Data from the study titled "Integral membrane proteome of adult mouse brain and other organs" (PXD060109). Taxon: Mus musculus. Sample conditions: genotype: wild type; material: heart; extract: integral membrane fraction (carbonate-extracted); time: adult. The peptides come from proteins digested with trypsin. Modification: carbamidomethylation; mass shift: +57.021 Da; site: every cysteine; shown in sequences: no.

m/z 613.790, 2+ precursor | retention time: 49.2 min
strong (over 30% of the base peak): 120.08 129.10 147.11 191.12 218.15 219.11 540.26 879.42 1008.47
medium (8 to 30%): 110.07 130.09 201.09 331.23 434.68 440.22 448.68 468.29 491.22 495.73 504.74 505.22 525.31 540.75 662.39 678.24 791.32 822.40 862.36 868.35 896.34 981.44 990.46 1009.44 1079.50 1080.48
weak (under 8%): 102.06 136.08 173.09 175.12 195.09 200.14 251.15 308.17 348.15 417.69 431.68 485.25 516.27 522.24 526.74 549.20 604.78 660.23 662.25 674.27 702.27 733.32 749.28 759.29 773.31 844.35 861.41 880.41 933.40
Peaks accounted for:
| m/z | ion |
|---|---|
| 147.11 | y1 +K |
| 218.15 | y2 +A |
| 331.23 | y3 +L |
| 468.29 | y4 +H |
| 525.31 | y5 +G |
| 822.40 | y7 +CH |
| 879.42 | y8 +G |
| 440.22 | y8^2 |
| 1008.47 | y9 +E |
| 504.74 | y9^2 |
| 1079.50 | y10 +A |
| 540.26 | y10^2 |
| 219.11 | b2 +FA |
| 348.15 | b3 +E |
| 702.27 | b6 +GCH |
| 759.29 | b7 +G |
| 896.34 | b8 +H |
| 448.68 | b8^2 |
| 1009.44 | b9 +L |
| 505.22 | b9^2 |
| 129.10 | y1-18 |
| 130.09 | y1-17 |
| 200.14 | y2-18 |
| 990.46 | y9-18 |
| 495.73 | y9-18^2 |
| 191.12 | a2 |
| 674.27 | a6 |
| 868.35 | a8 |
| 981.44 | a9 |
| 604.78 | p-18^2 |
| 173.09 | internal AE-28 |
| 195.09 | internal HG |
| 201.09 | internal AE |
| 251.15 | internal HL |
| 308.17 | internal GHL |
| 102.06 | imm. E |
| 110.07 | imm. H |
| 120.08 | imm. F |
Peptide: FAEGCHGHLAK (confidence 99%)
Share of listed intensity explained: 79% | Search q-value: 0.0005 | Organism: Mus musculus | Peptide ends: one end was not made by the enzyme